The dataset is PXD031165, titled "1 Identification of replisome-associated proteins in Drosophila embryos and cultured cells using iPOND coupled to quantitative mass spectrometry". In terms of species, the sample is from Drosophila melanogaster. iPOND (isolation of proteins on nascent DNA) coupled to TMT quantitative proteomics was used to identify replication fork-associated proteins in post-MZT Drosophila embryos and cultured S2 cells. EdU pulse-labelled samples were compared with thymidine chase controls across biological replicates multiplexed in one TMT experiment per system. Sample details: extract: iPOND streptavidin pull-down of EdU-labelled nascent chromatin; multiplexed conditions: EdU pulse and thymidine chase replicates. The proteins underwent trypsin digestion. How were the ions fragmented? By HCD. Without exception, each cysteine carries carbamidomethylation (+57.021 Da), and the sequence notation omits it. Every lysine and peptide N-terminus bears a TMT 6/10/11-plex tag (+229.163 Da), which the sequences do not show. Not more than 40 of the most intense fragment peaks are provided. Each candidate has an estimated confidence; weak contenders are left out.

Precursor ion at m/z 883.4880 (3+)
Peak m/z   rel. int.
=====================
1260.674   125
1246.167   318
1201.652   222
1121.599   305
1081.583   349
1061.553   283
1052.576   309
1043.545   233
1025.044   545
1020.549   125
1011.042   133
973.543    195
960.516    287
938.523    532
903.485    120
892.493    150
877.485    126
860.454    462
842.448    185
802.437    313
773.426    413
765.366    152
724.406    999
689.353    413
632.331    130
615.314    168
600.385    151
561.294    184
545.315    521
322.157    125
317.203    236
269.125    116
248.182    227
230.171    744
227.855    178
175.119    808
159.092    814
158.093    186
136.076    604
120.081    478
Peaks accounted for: {"y1": 175.119, "y5": 600.385, "y7": 892.493, "y8": 1020.549, "y9": 1121.599, "y12++": 724.406, "y16++": 938.523, "y18++": 1052.576, "b1": 317.203, "b3": 545.315, "b5": 773.426, "b6": 860.454, "b7": 973.543, "b9": 1201.652, "b15++": 960.516, "b16++": 1025.044, "b17++": 1081.583, "y1-NH3": 158.093, "y10-NH3": 1260.674, "b6-H2O": 842.448, "parent-H2O+++": 877.485, "immonium Y": 136.076, "tag ion": 230.171}
Suggested sequence: SLDLDSIIDAVRTQYELIAQR, probability 0.99
PTMs: only the fixed ones
Share of listed intensity explained: 66%
Backbone bonds with an ion: 13 of 20
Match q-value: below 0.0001
Precursor neutral mass: 2647.442 Da
Order not fixed by the main ion series: L2-D3, L4-D5, I8-D9, A10-R12, I18-Q20